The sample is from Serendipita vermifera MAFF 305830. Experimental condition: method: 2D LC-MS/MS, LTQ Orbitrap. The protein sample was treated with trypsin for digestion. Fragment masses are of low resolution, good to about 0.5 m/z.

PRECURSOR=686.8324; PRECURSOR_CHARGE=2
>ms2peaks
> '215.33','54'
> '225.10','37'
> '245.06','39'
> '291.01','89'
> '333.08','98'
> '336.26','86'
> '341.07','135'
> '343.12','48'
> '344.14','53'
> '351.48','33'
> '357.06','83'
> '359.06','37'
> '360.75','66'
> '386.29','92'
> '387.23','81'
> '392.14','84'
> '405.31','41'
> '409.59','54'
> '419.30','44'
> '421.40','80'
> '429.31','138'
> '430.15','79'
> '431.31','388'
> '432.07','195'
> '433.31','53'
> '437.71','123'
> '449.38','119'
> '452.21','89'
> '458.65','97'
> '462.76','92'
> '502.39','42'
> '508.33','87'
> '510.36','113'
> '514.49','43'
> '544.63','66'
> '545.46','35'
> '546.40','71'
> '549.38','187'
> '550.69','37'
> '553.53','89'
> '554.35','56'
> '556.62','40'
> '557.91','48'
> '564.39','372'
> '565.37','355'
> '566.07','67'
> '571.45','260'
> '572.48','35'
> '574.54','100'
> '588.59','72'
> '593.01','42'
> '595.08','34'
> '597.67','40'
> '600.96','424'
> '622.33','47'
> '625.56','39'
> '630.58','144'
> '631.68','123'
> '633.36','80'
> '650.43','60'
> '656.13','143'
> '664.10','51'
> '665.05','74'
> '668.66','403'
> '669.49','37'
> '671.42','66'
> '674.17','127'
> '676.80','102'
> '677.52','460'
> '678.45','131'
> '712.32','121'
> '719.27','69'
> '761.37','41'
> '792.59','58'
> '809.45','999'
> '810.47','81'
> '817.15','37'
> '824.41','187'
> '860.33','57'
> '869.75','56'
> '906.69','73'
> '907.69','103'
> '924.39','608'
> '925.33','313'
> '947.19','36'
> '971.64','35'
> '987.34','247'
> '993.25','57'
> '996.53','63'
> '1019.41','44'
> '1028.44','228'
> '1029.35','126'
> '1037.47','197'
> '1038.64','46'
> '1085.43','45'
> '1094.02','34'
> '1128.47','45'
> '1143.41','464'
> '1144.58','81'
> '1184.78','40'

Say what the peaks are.
y3 +RPN at 386.29 | y4 +Y at 549.38 | y5 +Y at 712.32 | y6 +P at 809.45 | y7 +D at 924.39 | y7++ at 462.76 | y8 +I at 1037.47 | y9++ +Y at 600.96 | b3 +TAY at 336.26 | b4 +I at 449.38 | b5 +D at 564.39 | b7 +PY at 824.41 | b8 +Y at 987.34 | b9 +R at 1143.41 | y8-H2O at 1019.41 | b4-H2O at 431.31 | b5-H2O at 546.40 | precursor-H2O++ at 677.52 | y6 M+1 at 810.47 | y7 M+1 at 925.33 | y8 M+1 at 1038.64 | b9 M+1 at 1144.58

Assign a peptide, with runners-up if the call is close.
TAYIDPYYRPN (prob. 0.99)

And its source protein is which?
GMC oxidoreductase (M408DRAFT_23834, A0A0C3B8J7), residues 261 to 271.

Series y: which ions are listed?
y3, y4, y5, y6, y7, y8 and y9.

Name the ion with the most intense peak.
The ion y6 gives the peak at m/z 809.45; it corresponds to the last 6 residues (PYYRPN), charge 1+.